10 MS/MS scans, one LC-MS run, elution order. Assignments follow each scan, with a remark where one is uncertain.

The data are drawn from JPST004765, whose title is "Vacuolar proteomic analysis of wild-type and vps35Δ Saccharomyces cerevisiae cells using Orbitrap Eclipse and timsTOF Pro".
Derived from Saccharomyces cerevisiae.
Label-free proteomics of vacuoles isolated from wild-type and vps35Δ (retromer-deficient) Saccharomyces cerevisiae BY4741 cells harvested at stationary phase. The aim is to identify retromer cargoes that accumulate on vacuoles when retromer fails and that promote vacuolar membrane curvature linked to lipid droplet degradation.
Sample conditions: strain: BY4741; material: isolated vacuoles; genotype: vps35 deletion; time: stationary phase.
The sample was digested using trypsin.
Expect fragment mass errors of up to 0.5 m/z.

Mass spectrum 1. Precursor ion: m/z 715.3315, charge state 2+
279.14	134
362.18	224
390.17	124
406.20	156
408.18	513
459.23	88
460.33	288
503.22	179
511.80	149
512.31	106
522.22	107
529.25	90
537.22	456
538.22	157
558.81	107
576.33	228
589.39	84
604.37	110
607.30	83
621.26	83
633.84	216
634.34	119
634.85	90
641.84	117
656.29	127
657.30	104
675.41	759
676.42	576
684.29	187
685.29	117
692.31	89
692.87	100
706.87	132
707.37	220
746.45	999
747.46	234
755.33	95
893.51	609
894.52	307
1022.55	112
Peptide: YDEEFASQK(+58.01)VR 70%
Fragment ions:
| m/z | ion |
|---|---|
| 279.14 | b2 |
| 390.17 | b3-H2O |
| 408.18 | b3 |
| 460.33 | y3 |
| 511.80 | y8^2 |
| 537.22 | b4 |
| 538.22 | b4 iso1 |
| 576.33 | y9^2 |
| 633.84 | y10^2 |
| 656.29 | a5 |
| 675.41 | y5 |
| 684.29 | b5 |
| 746.45 | y6 |
| 747.46 | y6 iso1 |
| 755.33 | b6 |
| 893.51 | y7 |
| 894.52 | y7 iso1 |
| 1022.55 | y8 |

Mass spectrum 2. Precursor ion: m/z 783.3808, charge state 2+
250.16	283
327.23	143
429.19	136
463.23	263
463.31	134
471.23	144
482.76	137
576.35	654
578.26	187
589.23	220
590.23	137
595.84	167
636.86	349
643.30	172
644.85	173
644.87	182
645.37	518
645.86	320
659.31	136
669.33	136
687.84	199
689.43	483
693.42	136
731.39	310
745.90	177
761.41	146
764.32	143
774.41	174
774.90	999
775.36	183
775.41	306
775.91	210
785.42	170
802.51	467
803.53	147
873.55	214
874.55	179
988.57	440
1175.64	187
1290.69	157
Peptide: NYNADDALLNK(+58.01)TR 70%
Fragment ions:
| m/z | ion |
|---|---|
| 250.16 | a2 |
| 463.23 | b4 |
| 576.35 | y4 |
| 578.26 | b5 |
| 644.87 | y11^2 |
| 645.86 | b11^2 |
| 689.43 | y5 |
| 693.42 | b6 |
| 764.32 | b7 |
| 774.41 | p-H2O^2 |
| 775.36 | p-NH3^2 |
| 785.42 | y6-NH3 |
| 802.51 | y6 |
| 803.53 | y6 iso1 |
| 873.55 | y7 |
| 988.57 | y8 |
| 1290.69 | b11 |

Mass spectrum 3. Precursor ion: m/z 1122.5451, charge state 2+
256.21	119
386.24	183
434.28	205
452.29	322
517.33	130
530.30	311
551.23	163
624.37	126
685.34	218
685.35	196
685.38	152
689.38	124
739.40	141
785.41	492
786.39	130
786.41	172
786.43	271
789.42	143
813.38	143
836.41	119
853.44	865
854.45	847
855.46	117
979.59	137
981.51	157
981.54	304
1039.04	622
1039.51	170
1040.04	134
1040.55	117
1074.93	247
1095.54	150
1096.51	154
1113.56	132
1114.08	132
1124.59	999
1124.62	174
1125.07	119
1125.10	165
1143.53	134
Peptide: PAPSVATNDPSPEPVPSAPEER 90%
Share of listed intensity explained: 31%
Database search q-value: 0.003
Order not fixed by the main ion series: P1-V5, A6-T7, N8-D9, P10-E13, P14-V15, P16-A18, P19-R22
Fragment ions:
| m/z | ion |
|---|---|
| 434.28 | b5-H2O |
| 452.29 | b5 |
| 530.30 | y4 |
| 624.37 | b7 |
| 785.41 | y7 |
| 786.39 | y7 iso1 |
| 836.41 | b9-NH3 |
| 853.44 | b9 |
| 981.54 | y9 |
| 1113.56 | p-H2O^2 |

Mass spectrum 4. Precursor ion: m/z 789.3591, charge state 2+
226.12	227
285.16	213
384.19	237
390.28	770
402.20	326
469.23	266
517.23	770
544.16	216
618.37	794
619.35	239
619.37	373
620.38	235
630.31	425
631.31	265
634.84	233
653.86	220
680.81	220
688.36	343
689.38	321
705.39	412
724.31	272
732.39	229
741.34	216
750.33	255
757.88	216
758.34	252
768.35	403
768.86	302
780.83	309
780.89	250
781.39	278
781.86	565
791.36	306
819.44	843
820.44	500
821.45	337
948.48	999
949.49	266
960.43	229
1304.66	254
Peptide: N(+0.98)SAQDLENSPMSVGK 90%
Share of listed intensity explained: 54%
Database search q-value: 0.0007
Order not fixed by the main ion series: N1-S2, P10-M11, S12-K15
Fragment ions:
| m/z | ion |
|---|---|
| 285.16 | y3-H2O |
| 384.19 | b4-H2O |
| 390.28 | y4 |
| 402.20 | b4 |
| 517.23 | b5 |
| 618.37 | y6 |
| 619.35 | y6 iso1 |
| 630.31 | b6 |
| 688.36 | y13^2 |
| 705.39 | y7 |
| 741.34 | b7-H2O |
| 819.44 | y8 |
| 820.44 | y8 iso1 |
| 948.48 | y9 |
| 949.49 | y9 iso1 |
| 960.43 | b9 |
| 1304.66 | y12 |

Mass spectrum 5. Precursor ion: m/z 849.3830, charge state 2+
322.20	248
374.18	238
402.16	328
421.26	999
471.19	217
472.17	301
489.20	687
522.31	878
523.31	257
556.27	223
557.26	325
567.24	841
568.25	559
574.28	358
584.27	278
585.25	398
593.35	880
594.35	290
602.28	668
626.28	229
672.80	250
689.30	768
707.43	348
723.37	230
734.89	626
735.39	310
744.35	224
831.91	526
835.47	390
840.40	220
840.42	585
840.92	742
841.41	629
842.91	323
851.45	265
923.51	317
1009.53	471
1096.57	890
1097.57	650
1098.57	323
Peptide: DNN(+0.98)GSISSSELATVM(+15.99)R 90%
Share of listed intensity explained: 62%
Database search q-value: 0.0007
Order not fixed by the main ion series: D1-N2, N3-G4, E10-L11, M15-R16
Fragment ions:
| m/z | ion |
|---|---|
| 322.20 | y2 |
| 374.18 | a4 |
| 402.16 | b4 |
| 421.26 | y3 |
| 471.19 | b5-H2O |
| 472.17 | b5-NH3 |
| 489.20 | b5 |
| 522.31 | y4 |
| 523.31 | y4 iso1 |
| 574.28 | a6 |
| 584.27 | b6-H2O |
| 585.25 | b6-NH3 |
| 593.35 | y5 |
| 594.35 | y5 iso1 |
| 602.28 | b6 |
| 689.30 | b7 |
| 734.89 | y14^2 |
| 835.47 | y7 |
| 840.42 | p-H2O^2 |
| 1009.53 | y9 |
| 1096.57 | y10 |
| 1097.57 | y10 iso1 |

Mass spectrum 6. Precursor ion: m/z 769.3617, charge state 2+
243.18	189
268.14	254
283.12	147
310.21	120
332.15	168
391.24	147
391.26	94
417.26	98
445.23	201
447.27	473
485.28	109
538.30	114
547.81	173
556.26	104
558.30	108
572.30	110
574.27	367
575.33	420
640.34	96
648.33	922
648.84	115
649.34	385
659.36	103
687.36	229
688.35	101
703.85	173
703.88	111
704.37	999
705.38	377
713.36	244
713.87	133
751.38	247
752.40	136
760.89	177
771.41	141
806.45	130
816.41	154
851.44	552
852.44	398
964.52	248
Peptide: LESDELFEQHYK 99%
Share of listed intensity explained: 62%
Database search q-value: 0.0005
Order not fixed by the main ion series: L1-E2, S3-D4, Y11-K12
Fragment ions:
| m/z | ion |
|---|---|
| 243.18 | b2 |
| 310.21 | y2 |
| 417.26 | a4 |
| 445.23 | b4 |
| 447.27 | y3 |
| 556.26 | b5-H2O |
| 558.30 | y4-NH3 |
| 574.27 | b5 |
| 575.33 | y4 |
| 648.33 | y10^2 |
| 659.36 | a6 |
| 687.36 | b6 |
| 688.35 | b6 iso1 |
| 704.37 | y5 |
| 705.38 | y5 iso1 |
| 806.45 | a7 |
| 816.41 | b7-H2O |
| 851.44 | y6 |
| 964.52 | y7 |

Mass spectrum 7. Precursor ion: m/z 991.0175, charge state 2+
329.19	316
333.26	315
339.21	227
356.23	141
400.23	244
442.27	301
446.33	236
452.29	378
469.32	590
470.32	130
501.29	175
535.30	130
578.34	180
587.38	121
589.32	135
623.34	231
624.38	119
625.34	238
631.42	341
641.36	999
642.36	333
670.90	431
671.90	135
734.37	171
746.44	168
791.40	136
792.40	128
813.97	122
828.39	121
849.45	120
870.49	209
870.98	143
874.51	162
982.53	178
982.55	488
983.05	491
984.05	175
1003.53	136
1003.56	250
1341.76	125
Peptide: QINLGDPQIQQDGQISVK 99%
Share of listed intensity explained: 51%
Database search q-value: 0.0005
Order not fixed by the main ion series: Q1-I2, G5-D6, P7-Q10, G13-Q14, S16-K18
Fragment ions:
| m/z | ion |
|---|---|
| 333.26 | y3 |
| 339.21 | b3-NH3 |
| 356.23 | b3 |
| 446.33 | y4 |
| 452.29 | b4-NH3 |
| 469.32 | b4 |
| 470.32 | b4 iso1 |
| 623.34 | b6-H2O |
| 631.42 | y6 |
| 641.36 | b6 |
| 642.36 | b6 iso1 |
| 670.90 | y12^2 |
| 746.44 | y7 |
| 849.45 | b8-NH3 |
| 870.49 | y16^2 |
| 874.51 | y8 |

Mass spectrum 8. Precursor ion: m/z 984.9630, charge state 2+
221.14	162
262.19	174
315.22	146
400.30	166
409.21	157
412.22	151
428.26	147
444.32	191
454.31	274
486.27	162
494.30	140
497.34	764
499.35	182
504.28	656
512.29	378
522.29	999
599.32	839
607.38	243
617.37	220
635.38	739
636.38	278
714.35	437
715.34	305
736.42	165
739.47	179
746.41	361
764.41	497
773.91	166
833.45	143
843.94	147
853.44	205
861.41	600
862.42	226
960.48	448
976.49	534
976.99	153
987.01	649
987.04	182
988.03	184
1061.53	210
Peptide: YTGSLLESGTVFDSSYSR 99%
Share of listed intensity explained: 62%
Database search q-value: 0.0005
Order not fixed by the main ion series: Y1-S4, S8-G9, S15-Y16, S17-R18
Fragment ions:
| m/z | ion |
|---|---|
| 262.19 | y2 |
| 409.21 | b4 |
| 494.30 | a5 or y4-H2O |
| 504.28 | b5-H2O |
| 512.29 | y4 |
| 522.29 | b5 |
| 599.32 | y5 |
| 607.38 | a6 |
| 617.37 | b6-H2O |
| 635.38 | b6 |
| 636.38 | b6 iso1 |
| 714.35 | y6 |
| 736.42 | a7 |
| 746.41 | b7-H2O |
| 764.41 | b7 |
| 833.45 | b8-H2O |
| 843.94 | y16-H2O^2 |
| 861.41 | y7 |
| 862.42 | y7 iso1 |
| 960.48 | y8 |
| 1061.53 | y9 |

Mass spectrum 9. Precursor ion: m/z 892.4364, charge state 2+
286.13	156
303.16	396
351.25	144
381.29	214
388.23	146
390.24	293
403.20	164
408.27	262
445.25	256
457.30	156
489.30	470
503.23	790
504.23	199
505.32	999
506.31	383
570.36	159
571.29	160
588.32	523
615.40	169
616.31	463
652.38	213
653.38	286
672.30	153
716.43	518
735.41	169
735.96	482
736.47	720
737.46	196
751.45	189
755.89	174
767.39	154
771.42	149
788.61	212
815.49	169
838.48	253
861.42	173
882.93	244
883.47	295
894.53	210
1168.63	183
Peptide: NMGAEIGATTSVFPFNK 99%
Share of listed intensity explained: 48%
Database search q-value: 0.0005
Order not fixed by the main ion series: N1-G3, A4-E5, G7-T10, F15-K17
Fragment ions:
| m/z | ion |
|---|---|
| 286.13 | b3-NH3 |
| 303.16 | b3 |
| 390.24 | y3-H2O |
| 408.27 | y3 |
| 503.23 | b5 |
| 504.23 | b5 iso1 |
| 505.32 | y4 |
| 506.31 | y4 iso1 |
| 588.32 | a6 |
| 616.31 | b6 |
| 652.38 | y5 |
| 751.45 | y6 |
| 838.48 | y7 |
| 883.47 | p-H2O^2 |
| 1168.63 | y11 |

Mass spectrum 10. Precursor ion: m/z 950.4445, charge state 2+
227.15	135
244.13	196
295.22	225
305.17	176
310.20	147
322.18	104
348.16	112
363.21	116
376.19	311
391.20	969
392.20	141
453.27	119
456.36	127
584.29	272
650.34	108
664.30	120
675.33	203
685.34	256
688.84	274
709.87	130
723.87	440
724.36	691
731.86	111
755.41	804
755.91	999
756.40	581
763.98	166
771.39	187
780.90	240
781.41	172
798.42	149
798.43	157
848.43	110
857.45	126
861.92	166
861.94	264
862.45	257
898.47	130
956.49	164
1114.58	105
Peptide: DAGFPIEDVSAITHAPEM 99%
Share of listed intensity explained: 38%
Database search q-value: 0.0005
Order not fixed by the main ion series: D1-A2, P5-I6, E7-V9, S10-A11, H14-A15, P16-M18
Fragment ions:
| m/z | ion |
|---|---|
| 227.15 | b3-NH3 |
| 244.13 | b3 |
| 363.21 | a4 |
| 376.19 | y3 |
| 391.20 | b4 |
| 392.20 | b4 iso1 |
| 584.29 | y5 |
| 650.34 | y12^2 |
| 685.34 | y6 |
| 755.41 | y14^2 |
| 781.41 | y7-NH3 |
| 798.43 | y7 |
| 857.45 | y16^2 |
| 956.49 | y9 |